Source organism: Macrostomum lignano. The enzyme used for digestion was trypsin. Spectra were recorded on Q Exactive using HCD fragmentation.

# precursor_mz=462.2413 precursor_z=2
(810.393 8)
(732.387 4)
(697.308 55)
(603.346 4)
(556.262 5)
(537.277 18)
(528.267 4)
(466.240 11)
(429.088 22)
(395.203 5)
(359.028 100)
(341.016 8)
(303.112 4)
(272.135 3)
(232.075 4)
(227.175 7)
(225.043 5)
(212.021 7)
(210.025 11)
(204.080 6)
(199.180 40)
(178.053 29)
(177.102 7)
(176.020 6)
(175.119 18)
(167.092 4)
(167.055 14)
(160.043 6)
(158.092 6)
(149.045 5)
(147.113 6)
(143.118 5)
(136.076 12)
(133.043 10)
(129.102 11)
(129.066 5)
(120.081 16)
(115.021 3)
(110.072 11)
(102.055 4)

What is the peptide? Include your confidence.
IIC[+57.0215]AAGYR
Certainty: high
Close rivals: none close

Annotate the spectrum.
133.043: imm(C(cam))
136.076: imm(Y)
158.092: y1-NH3+
175.119: y1+
199.180: a2+
227.175: b2+
303.112: internal C[+57.0215]AA
395.203: y3+
466.240: y4+
537.277: y5+
697.308: y6+
810.393: y7+

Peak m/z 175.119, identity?
The annotation at m/z 175.119 is y1+, which stands for the last residue (R), charge 1+.

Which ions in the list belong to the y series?
y1, y3, y4, y5, y6 and y7.

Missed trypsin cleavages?
There are none.

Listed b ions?
b2.